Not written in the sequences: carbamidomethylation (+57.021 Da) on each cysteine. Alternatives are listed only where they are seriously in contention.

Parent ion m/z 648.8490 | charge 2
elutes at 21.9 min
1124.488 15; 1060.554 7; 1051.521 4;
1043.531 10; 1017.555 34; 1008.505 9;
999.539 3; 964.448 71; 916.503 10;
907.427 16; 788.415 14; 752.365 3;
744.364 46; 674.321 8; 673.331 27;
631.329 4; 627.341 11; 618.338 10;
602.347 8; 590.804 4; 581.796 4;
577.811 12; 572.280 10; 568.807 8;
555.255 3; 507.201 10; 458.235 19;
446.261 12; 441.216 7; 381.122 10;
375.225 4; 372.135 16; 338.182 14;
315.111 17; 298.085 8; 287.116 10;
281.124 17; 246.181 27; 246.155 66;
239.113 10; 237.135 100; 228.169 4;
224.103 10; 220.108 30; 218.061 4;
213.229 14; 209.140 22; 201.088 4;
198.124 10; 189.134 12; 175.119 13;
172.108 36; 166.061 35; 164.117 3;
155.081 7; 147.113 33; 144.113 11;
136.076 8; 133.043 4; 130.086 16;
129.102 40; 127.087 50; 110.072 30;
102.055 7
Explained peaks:
237.135  b2+
129.102  y1-H2O+
147.113  y1+
110.072  imm H
246.181  y2+
209.140  a2+
130.086  y1-NH3+
788.415  y8+
338.182  b3+
446.261  y4+
1043.531  y10-NH3+
602.347  y6+
102.055  imm E
1060.554  y10+
590.804  y11-NH3++
228.169  y2-H2O+
1051.521  b10+
375.225  y3+
752.365  b7+
Best candidate: VHTK[Carbamyl]DAGVAEVK (90%)
Modified residues: carbamylation on K4
Theoretical neutral mass: 1295.6834 Da
Matched intensity: 32%
Bond coverage: 9 of 11
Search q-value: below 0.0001
Source protein: Uncharacterized protein (DPMN_118122, A0A9D4JN80)
Organism: Dreissena polymorpha
Order not fixed by the main ion series: V1-H2, D5-A6

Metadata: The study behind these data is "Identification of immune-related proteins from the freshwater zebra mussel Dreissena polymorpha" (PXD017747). The origin of the sample is Dreissena polymorpha. Digested with trypsin. Instrument of acquisition: Q Exactive HF.